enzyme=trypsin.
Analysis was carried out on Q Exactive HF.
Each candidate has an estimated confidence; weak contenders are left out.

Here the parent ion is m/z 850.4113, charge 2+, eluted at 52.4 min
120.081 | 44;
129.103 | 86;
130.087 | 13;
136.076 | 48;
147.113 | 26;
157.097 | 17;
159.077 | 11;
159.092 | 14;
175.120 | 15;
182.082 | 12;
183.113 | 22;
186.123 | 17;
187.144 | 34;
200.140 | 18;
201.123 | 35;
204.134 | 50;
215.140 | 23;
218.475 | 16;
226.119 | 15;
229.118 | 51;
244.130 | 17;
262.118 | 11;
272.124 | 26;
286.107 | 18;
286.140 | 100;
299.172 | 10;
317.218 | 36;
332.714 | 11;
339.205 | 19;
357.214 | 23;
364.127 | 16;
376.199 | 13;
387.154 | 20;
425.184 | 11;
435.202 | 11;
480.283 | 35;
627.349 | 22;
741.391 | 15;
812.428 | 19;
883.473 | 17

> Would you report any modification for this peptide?
No, nothing to report.

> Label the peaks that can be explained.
{"imm F": 120.08, "y1-H2O": 129.10, "y1-NH3": 130.09, "imm Y": 136.08, "y1": 147.11, "internal GV": 157.10, "y2-H2O": 186.12, "a2": 201.12, "y2": 204.13, "b2": 229.12, "internal NF": 262.12, "internal DGV": 272.12, "b3": 286.14, "y3": 317.22, "internal DGVD": 387.15, "internal NFY": 425.18, "y4": 480.28, "y5": 627.35, "y6": 741.39, "y7": 812.43, "y8": 883.47}

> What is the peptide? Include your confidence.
{"IDGVDSTEAANFYLGK": "99%"}

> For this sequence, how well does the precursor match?
Error in ppm: -1.2 (calculated m/z 850.4123).

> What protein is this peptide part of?
60S ribosomal protein L33-A (Aud_003157, A0A8E0QMI4, Aspergillus udagawae), residues 34 to 49 (shared; other genes: 3).

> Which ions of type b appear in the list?
b2 and b3.